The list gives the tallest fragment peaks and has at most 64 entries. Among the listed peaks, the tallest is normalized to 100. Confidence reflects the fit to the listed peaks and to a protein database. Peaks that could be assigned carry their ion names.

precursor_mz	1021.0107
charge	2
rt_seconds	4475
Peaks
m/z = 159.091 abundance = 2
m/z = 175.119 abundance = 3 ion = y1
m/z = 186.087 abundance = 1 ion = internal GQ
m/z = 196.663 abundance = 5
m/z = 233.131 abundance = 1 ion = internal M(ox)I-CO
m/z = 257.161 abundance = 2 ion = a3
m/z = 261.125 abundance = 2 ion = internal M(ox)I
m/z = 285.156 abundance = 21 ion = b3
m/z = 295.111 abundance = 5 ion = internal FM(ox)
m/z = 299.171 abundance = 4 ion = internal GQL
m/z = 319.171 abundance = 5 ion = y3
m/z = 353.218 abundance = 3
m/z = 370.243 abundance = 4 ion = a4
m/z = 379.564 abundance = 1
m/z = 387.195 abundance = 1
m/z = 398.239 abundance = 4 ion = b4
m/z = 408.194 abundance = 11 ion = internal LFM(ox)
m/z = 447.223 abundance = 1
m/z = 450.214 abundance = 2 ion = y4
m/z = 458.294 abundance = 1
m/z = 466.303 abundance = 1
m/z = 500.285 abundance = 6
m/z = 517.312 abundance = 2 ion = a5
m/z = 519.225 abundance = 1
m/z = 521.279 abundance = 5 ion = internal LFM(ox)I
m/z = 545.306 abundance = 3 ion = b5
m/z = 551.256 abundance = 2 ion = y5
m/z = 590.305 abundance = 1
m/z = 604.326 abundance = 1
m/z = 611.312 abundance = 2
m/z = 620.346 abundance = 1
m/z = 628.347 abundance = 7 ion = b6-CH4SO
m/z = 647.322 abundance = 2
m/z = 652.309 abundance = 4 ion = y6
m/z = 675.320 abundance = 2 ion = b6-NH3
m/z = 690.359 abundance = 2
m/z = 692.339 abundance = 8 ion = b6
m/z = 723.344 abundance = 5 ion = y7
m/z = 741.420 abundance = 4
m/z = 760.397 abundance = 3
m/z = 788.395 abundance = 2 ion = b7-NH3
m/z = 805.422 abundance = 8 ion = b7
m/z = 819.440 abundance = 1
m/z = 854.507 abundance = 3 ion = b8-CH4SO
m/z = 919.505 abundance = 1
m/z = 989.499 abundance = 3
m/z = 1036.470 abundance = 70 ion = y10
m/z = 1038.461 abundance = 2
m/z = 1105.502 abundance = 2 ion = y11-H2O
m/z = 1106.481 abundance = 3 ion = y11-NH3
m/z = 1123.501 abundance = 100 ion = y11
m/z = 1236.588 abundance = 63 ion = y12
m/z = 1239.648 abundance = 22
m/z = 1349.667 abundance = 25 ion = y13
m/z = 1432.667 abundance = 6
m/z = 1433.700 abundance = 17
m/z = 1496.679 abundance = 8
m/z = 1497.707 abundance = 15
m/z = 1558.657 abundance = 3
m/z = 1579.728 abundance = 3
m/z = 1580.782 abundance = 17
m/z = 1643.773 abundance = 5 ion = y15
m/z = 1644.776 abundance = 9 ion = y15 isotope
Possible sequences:
1) VGQLFM(ox)IISPSEATTMSGR - very high, 99%
Modified residues: oxidation on M6 | Molecular formula: C87H145N23O29S2 | Calculated mass: 2040.0020 Da | Mass error: +2.4 ppm | Matched intensity: 74% | Bonds covered: 13 of 18 | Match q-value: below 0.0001 | Taxon: Sordaria macrospora | Precursor neutral mass: 2040.007 Da | Residues whose order the peaks leave open: V1-Q3, P10-E12, S17-G18

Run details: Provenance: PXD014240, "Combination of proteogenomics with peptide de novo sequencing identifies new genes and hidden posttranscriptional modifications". In terms of species, the sample is from Sordaria macrospora. Recorded for this sample: strain: R19027 (wild type); genotype: wild type; genome: PRJNA391581; material: mycelium; time: 7 days; medium: BMM liquid medium; method: trypsin digestion, pH 8. Cleaved with trypsin.